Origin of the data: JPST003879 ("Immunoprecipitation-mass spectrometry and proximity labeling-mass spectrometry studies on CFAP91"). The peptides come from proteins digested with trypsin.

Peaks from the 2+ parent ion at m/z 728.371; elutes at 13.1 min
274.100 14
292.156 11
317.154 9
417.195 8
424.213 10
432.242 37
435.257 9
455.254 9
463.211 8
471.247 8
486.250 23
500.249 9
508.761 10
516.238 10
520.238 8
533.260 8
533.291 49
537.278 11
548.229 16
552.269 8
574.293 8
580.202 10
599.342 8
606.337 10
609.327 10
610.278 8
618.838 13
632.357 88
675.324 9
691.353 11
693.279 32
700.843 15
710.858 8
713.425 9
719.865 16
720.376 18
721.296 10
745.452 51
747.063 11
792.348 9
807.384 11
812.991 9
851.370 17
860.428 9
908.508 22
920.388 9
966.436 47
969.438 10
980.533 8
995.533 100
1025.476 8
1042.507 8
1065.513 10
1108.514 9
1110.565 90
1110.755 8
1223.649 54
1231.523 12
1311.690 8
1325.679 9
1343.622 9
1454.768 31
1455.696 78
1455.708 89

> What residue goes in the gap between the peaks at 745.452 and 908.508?
They sit 163.056 apart, and that matches tyrosine (Y) (residue mass 163.063).

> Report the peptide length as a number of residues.
13 residues in total.

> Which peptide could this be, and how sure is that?
MTIDSYIVTGDIK
Est. probability: 0.99

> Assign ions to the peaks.
int TGD 274.10
int TIDS 417.20
y4+ 432.24
a5+ 520.24
y5+ 533.29
b5+ 548.23
y6+ 632.36
b6-H2O+ 693.28
p-NH3++ 719.87
y7+ 745.45
y8+ 908.51
y9+ 995.53
y10+ 1110.57
y11+ 1223.65

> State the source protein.
Cilia- and flagella-associated protein 251 (Cfap251, E9Q743), residues 658 to 670.

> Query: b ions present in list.
b5.

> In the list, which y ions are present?
y4, y5, y6, y7, y8, y9, y10 and y11.